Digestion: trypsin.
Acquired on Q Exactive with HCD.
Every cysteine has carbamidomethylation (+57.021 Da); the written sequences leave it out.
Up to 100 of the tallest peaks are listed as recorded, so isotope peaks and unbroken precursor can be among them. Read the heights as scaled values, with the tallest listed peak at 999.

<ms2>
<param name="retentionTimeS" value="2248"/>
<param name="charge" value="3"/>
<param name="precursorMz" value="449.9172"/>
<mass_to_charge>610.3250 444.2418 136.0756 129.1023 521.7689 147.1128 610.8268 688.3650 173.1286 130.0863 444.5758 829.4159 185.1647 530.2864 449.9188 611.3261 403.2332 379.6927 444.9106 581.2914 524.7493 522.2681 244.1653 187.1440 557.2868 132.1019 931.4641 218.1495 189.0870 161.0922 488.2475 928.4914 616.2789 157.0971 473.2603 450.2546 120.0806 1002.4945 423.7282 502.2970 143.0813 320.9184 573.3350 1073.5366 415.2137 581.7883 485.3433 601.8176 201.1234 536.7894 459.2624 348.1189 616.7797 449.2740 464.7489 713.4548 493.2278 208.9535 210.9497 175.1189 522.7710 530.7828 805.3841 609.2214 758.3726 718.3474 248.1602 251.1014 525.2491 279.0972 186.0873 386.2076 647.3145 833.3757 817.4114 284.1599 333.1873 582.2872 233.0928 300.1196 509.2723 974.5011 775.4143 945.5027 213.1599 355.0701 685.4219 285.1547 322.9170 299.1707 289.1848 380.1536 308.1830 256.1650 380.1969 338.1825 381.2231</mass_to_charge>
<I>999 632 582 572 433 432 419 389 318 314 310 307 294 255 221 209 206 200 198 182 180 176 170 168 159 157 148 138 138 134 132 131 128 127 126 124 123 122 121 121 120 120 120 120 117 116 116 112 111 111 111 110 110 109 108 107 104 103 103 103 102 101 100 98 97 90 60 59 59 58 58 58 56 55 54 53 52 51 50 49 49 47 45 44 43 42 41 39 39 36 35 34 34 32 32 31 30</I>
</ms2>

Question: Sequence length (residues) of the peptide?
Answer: Peptide length = 12 residues.

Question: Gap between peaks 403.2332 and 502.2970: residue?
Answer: Here the gap is 99.0638, a match for valine (V) with its residue mass of 99.0684.

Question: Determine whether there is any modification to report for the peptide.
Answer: No reportable modification.

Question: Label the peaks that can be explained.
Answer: y1 147.1128; y2 218.1495; y3 289.1848; y4 403.2332; y5 502.2970; y6 573.3350; y7 688.3650; y8 817.4114; y10²⁺ 536.7894; y11²⁺ 610.3250; b6 775.4143; b7²⁺ 423.7282; b8 945.5027; b8²⁺ 473.2603; b9²⁺ 530.2864; y1-H2O 129.1023; y1-NH3 130.0863; y2-NH3 201.1234; y4-NH3 386.2076; y11-NH3²⁺ 601.8176; b6-NH3 758.3726; b6-NH3²⁺ 379.6927; b7-NH3 829.4159; b7-NH3²⁺ 415.2137; b8-NH3 928.4914; b8-NH3²⁺ 464.7489; b9-NH3²⁺ 521.7689; b10-NH3²⁺ 557.2868; precursor-NH3³⁺ 444.2418; precursor³⁺ 449.9188; AA internal 143.0813; NA internal 186.0873; AVN internal 285.1547; immonium F 120.0806; b6-NH3²⁺ isotope 380.1969; precursor-NH3³⁺ isotope 444.5758; precursor-NH3³⁺ 2nd isotope 444.9106; precursor³⁺ isotope 450.2546; b9-NH3²⁺ isotope 522.2681; b9-NH3²⁺ 2nd isotope 522.7710; y11²⁺ isotope 610.8268; y11²⁺ 2nd isotope 611.3261

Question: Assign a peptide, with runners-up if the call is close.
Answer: KFRVEDAVNAAK
How sure: very strong

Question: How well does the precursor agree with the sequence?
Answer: By calculation the m/z is 449.9175, which means an error of -0.7 ppm.